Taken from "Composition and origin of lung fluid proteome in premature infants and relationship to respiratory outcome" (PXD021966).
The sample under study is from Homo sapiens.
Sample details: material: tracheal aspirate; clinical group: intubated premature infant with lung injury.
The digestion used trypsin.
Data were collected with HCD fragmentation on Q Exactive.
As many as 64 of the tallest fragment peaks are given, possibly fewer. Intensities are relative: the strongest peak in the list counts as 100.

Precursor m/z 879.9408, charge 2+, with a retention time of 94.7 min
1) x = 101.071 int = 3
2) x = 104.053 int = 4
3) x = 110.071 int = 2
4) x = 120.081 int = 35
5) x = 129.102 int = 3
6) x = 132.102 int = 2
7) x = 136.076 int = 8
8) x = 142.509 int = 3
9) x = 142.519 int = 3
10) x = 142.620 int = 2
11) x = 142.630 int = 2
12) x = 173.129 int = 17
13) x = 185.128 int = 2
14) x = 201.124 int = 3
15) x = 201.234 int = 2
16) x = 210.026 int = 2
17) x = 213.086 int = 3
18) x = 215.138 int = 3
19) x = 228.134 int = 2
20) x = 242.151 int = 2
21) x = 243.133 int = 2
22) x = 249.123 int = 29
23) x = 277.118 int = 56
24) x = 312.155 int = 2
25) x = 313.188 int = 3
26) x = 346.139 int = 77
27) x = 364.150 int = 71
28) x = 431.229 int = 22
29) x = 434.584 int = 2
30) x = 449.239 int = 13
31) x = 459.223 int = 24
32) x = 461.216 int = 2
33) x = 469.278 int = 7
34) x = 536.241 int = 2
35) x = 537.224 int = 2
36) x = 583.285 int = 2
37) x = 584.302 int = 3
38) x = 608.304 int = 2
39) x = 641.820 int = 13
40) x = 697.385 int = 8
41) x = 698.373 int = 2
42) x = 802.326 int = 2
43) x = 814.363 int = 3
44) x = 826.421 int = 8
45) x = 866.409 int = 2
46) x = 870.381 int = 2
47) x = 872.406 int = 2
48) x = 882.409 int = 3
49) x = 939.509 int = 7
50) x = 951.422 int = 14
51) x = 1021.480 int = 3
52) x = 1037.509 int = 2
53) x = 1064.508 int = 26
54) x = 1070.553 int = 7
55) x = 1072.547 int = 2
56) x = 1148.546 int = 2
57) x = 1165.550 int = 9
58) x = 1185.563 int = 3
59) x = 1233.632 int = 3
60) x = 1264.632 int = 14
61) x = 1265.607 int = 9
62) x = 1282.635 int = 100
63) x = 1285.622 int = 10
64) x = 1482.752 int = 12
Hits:
1) FESIPDMLELDHLTV (99%)
Modifications: none
Formula: C79H123N17O26S
Monoisotopic mass: 1757.8546 Da
Precursor error: +7.1 ppm
Matched intensity: 70%
Bond coverage: 9 of 14
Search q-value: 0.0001
Observed mass: 1757.867 Da
Specificity: one end was not made by the enzyme
Residues the ladder does not order: F1-E2, P5-D6, H12-V15
Fragment matches:
1282.635	y11
346.139	b3-H2O
364.150	b3
277.118	b2
120.081	F immonium
249.123	a2
459.223	b4-H2O
1264.632	y11-H2O
641.820	y11²⁺
1482.752	y13
826.421	y7
697.385	y6
1070.553	y9
939.509	y8
469.278	y4
104.053	M immonium
213.086	int. PD
215.138	int. LT
584.302	y5
201.124	y2-H2O
243.133	int. LE
110.071	H immonium